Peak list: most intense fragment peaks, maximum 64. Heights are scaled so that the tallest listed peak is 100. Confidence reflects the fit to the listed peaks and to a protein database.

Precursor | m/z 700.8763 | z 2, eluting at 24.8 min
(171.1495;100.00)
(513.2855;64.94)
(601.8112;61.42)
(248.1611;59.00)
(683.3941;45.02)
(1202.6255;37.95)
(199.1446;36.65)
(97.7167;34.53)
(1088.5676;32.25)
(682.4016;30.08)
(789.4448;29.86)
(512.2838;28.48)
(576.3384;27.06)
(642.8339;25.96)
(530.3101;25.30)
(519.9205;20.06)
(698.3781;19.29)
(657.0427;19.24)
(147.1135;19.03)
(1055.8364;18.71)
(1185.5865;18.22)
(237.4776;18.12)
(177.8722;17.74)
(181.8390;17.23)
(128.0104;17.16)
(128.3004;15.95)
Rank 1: VVNGNQNVKAETK (0.99)
Molecular formula: C58H101N19O21
Calculated mass: 1399.7419 Da
Error: -2.8 ppm
Intensity explained: 53%
Backbone bonds with an ion: 6 of 12
Protein: Catabolite control protein A (ccpA, P67655)
Order taken from the database: G4-Q6, N7-V8, K9-E11
Interpreted peaks: [(147.1135, "y1"), (171.1495, "a2"), (199.1446, "b2"), (248.1611, "y2"), (576.3384, "y5"), (601.8112, "y11++"), (642.8339, "y12-NH3++"), (789.4448, "y7"), (1088.5676, "y10"), (1185.5865, "y11-NH3"), (1202.6255, "y11")]

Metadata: The analysed material came from Staphylococcus aureus. Experimental condition: material: cytoplasmic proteins; method: label-free nanoLC-MS/MS. Cleavage enzyme: trypsin.